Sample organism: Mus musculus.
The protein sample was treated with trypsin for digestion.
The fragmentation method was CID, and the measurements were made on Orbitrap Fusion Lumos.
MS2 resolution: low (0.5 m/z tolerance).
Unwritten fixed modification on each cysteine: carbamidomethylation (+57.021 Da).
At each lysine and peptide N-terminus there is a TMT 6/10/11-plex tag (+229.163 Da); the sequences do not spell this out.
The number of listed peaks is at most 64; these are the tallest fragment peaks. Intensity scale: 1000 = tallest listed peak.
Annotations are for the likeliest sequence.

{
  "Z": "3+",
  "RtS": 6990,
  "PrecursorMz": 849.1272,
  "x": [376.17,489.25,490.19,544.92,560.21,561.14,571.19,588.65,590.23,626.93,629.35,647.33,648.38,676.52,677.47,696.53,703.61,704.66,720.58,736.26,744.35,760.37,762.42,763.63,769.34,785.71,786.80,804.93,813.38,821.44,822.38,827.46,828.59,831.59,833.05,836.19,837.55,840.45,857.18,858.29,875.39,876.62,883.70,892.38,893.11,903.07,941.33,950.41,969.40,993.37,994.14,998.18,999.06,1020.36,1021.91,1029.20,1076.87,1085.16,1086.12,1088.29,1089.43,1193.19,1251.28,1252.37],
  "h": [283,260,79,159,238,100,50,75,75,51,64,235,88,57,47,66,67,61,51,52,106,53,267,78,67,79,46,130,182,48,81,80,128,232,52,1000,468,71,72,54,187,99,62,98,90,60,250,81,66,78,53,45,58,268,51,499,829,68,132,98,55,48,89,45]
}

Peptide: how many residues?
Peptide length = 19 residues.

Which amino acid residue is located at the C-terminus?
Lysine, symbol K.

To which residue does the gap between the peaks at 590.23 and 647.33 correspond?
They sit 57.10 apart, and that matches glycine (G) (residue mass 57.02).

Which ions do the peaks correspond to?
- y(1), 376.17
- y(2), 489.25
- y(3), 590.23
- y(4), 647.33
- y(6), 875.39
- y(16)++, 993.37
- b(3), 560.21
- b(6), 813.38
- b(7), 941.33
- b(8)++, 544.92
- b(13)++, 836.19
- b(14)++, 892.38
- b(15)++, 950.41
- b(17)++, 1029.20
- y(5)-H2O, 744.35
- b(16)-H2O++, 969.40
- b(18)-H2O++, 1076.87
- y(5) or b(12)++, 762.42
- b(17)-H2O++ or b(17)-NH3++, 1020.36
- y(2) M+1, 490.19
- b(3) M+1, 561.14
- y(4) M+1, 648.38

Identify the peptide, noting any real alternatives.
TTQPGVQFYTGNFLDGTLK [confident]

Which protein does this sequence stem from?
Galactose mutarotase (Galm, Q8K157), residues 273 to 291.

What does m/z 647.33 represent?
Assignment for m/z 647.33: y(4), i.e. the last 4 residues (GTLK), charge 1+.

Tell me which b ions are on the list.
b3, b6, b7, b8, b13, b14, b15 and b17.

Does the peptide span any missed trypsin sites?
Missed sites: 0.